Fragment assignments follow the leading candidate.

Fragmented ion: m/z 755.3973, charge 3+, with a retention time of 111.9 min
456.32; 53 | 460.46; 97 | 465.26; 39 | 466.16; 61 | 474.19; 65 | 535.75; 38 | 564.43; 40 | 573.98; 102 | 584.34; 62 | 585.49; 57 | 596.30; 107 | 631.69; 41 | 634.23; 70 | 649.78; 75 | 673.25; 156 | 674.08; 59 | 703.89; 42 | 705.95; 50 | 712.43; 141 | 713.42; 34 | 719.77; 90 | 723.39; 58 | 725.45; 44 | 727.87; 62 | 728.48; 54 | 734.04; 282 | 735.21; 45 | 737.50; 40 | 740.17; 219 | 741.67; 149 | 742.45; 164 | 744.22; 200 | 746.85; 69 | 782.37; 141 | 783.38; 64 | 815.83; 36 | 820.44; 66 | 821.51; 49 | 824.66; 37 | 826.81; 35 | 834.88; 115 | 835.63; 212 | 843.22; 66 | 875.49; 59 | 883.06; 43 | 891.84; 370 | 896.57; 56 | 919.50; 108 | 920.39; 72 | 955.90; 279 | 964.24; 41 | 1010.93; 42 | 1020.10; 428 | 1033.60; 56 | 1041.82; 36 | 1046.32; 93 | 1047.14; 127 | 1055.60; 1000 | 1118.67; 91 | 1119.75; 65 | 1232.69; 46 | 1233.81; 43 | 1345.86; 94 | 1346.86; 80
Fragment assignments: 456.32 -> b2, 460.46 -> y7^2, 465.26 -> y4-H2O, 573.98 -> y9^2, 584.34 -> b3, 596.30 -> y5, 673.25 -> b9^2, 712.43 -> b4, 713.42 -> b4 M+1, 782.37 -> y6, 783.38 -> y6 M+1, 834.88 -> b11^2, 875.49 -> b5, 891.84 -> b12^2, 919.50 -> y7, 920.39 -> y7 M+1, 955.90 -> b13^2, 1046.32 -> b15-H2O^2, 1118.67 -> b7, 1119.75 -> b7 M+1, 1232.69 -> b8, 1233.81 -> b8 M+1, 1345.86 -> b9, 1346.86 -> b9 M+1
Candidate: (tmt)-LIQQYQDNLHWIQQAH [0.99]
Modifications: a TMT 6/10/11-plex tag on the N-terminus
Chemical formula: C100[13C]4H155N28[15N]O28
Monoisotopic mass: 2263.1701 Da
Mass error: -0.0 ppm
Backbone bonds with an ion: 11 of 15
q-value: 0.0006
Organism: Paratrimastix pyriformis
Neutral mass: 2263.170 Da
Order taken from the database: L1-I2, Q6-D7, Q14-H16

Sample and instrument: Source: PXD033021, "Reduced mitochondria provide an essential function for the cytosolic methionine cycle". Sample origin: Paratrimastix pyriformis. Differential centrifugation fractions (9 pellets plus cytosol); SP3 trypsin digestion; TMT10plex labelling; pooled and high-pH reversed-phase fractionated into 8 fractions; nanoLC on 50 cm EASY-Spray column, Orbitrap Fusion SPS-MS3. Recorded for this sample: material: cells; tmt channels: differential centrifugation subcellular fractions (LOPIT). The digesting enzyme was trypsin. How were the spectra acquired? On Orbitrap Fusion, using CID. MS2 resolution: low (0.5 m/z tolerance).